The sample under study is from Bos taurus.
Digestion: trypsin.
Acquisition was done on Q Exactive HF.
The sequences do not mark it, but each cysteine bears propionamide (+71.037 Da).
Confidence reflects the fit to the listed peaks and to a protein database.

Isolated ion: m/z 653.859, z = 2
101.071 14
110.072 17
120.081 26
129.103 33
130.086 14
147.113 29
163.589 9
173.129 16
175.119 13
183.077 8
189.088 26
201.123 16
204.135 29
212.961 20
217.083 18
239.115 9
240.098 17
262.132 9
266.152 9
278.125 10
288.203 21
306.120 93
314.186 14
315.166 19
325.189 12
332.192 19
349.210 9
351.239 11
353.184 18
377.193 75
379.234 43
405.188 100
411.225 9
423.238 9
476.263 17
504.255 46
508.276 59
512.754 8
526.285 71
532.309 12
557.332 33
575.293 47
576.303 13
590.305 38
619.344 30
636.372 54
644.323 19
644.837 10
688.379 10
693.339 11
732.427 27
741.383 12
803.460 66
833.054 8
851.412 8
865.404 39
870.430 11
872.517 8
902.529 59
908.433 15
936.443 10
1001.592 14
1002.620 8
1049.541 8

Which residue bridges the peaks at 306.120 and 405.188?
Gap 99.068: valine (V), residue mass 99.068.

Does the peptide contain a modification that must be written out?
Yes (cyclisation to pyroglutamate on the N-terminus).

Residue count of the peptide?
Peptide length = 13 residues.

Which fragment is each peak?
147.113	y1 +K
204.135	y2 +G
332.192	y3 +Q
532.309	y5 +SI
619.344	y6 +S
732.427	y7 +I
803.460	y8 +A
902.529	y9 +V
1001.592	y10 +V
306.120	b3 +[Gln->pyro-Glu]-QGH
405.188	b4 +V
504.255	b5 +V
575.293	b6 +A
688.379	b7 +I
129.103	y1-H2O
130.086	y1-NH3
315.166	y3-NH3
278.125	a3
377.193	a4
476.263	a5
173.129	int IS-CO
201.123	int IS
101.071	immonium Q
110.072	immonium H

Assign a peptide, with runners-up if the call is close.
[Gln->pyro-Glu]-QGHVVAISSIQGK
Conf.: 0.99

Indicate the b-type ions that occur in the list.
b3, b4, b5, b6 and b7.

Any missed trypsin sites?
No missed sites.